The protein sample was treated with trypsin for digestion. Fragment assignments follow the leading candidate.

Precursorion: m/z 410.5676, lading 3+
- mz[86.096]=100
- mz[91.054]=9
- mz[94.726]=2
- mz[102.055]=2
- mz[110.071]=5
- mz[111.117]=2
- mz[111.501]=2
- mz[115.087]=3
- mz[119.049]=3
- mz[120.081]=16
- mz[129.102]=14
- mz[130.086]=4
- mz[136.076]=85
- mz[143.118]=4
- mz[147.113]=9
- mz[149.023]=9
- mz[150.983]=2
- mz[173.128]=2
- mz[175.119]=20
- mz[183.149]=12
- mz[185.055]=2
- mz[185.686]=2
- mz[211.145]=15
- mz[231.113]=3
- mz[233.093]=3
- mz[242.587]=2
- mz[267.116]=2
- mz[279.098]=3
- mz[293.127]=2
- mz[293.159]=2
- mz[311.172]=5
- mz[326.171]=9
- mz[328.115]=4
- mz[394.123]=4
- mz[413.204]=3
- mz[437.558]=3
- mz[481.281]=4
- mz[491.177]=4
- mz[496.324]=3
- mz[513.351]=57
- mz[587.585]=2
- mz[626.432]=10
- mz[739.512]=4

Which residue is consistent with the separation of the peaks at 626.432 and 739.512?
Delta = 113.080; match: leucine or isoleucine (L/I) (residue mass 113.084).

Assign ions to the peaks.
y1 +R 175.119, y4 +PLK 513.351, y5 +I 626.432, y6 +L 739.512, b2 +YD 279.098, b3 +D 394.123, b4 +P 491.177, y4-NH3 496.324, int PL-CO 183.149, int PL 211.145, int DPL 326.171, int DDP 328.115, L/I immonium 86.096, Y immonium 136.076

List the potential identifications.
YDDPLIPLKR
ID confidence: secure

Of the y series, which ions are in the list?
y1, y4, y5 and y6.

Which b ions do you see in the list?
b2, b3 and b4.

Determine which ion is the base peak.
m/z 86.096 is labelled L/I immonium, which refers to the immonium ion of leucine or isoleucine.

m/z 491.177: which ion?
m/z 491.177 corresponds to b4, i.e. the first 4 residues (YDDP), charge 1+.